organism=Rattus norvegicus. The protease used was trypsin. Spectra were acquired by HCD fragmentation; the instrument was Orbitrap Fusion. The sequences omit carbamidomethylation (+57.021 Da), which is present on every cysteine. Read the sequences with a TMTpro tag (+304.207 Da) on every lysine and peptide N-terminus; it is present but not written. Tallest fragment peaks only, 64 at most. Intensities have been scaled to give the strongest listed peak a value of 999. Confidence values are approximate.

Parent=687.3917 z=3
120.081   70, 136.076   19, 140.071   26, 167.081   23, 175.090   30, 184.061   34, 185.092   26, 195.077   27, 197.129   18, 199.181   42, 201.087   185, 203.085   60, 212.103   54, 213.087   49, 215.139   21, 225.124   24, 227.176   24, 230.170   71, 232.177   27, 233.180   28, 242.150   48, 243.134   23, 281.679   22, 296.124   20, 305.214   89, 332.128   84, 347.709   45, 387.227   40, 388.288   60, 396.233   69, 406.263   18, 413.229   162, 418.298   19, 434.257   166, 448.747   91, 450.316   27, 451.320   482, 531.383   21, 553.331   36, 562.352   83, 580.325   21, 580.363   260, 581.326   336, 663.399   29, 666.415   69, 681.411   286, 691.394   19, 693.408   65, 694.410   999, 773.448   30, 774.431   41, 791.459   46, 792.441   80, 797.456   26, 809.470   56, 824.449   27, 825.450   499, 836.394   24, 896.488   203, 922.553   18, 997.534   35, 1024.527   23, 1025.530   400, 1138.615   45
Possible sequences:
#1 EFIMAELLQTEK, 50%
#2 EFIMAELIQTEK, 50%
Neutral mass: 2059.153 Da
Marked peaks for the leading candidate:
m/z 120.081: immonium F
m/z 175.090: internal MA-CO
m/z 199.181: internal LL-CO
m/z 201.087: internal AE
m/z 203.085: internal MA
m/z 215.139: internal EL-CO
m/z 225.124: internal EL-H2O
m/z 227.176: internal LL
m/z 242.150: internal LQ
m/z 243.134: internal EL
m/z 281.679: y2-H2O 2+
m/z 305.214: cleaved tag
m/z 332.128: internal MAE
m/z 396.233: y4-H2O 2+
m/z 406.263: a1
m/z 434.257: b1
m/z 451.320: y1
m/z 553.331: a2
m/z 562.352: y2-H2O
m/z 580.363: y2
m/z 581.326: b2
m/z 663.399: y3-H2O
m/z 666.415: a3
m/z 681.411: y3
m/z 694.410: b3
m/z 791.459: y4-H2O
m/z 792.441: y4-NH3
m/z 797.456: a4
m/z 809.470: y4
m/z 825.450: b4
m/z 896.488: b5
m/z 922.553: y5
m/z 997.534: a6
m/z 1025.530: b6
m/z 1138.615: b7